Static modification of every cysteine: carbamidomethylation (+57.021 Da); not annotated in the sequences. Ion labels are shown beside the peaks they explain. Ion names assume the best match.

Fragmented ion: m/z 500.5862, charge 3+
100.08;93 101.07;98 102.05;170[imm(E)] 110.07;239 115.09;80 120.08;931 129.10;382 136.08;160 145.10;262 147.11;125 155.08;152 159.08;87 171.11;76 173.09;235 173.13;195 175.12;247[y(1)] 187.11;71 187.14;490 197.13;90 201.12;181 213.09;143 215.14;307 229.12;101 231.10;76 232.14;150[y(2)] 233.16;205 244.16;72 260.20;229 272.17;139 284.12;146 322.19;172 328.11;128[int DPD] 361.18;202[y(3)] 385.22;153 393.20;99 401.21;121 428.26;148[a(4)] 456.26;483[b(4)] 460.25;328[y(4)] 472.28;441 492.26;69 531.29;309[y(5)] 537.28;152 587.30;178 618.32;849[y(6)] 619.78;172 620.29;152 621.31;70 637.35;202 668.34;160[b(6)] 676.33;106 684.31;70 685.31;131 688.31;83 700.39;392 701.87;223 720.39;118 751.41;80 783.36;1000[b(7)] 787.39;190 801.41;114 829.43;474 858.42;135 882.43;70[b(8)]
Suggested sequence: RALDPDDVSAVEGR (near certain, 99%)
Modifications: none
Molecular formula: C61H102N20O24
Calculated mass: 1498.7376 Da
Precursor mass error: -0.5 ppm
Bond coverage: 9 of 13
Source protein: Beta-lactamase family protein (RL1885, Q1MI31)
Residues: 522-535
Organism: Rhizobium johnstonii
Observed mass: 1498.737 Da
Residues the ladder does not order: R1-D4, P5-D6

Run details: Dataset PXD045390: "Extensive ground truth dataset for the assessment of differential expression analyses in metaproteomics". A ground-truth metaproteomics dataset built to benchmark statistical methods for differential protein abundance. Six microbes were grown in biological quadruplicate under one or two conditions (temperature, light, medium, or closely related strains) and their peptides were mixed at defined ratios into three background matrices (mouse feces, sterile corn root, gnotobiotic mouse feces), giving 13 mixes of different complexity in quadruplicate; pure cultures were also measured. Proteolysis was carried out with trypsin. MS/MS on Orbitrap Exploris 480, fragmentation by HCD.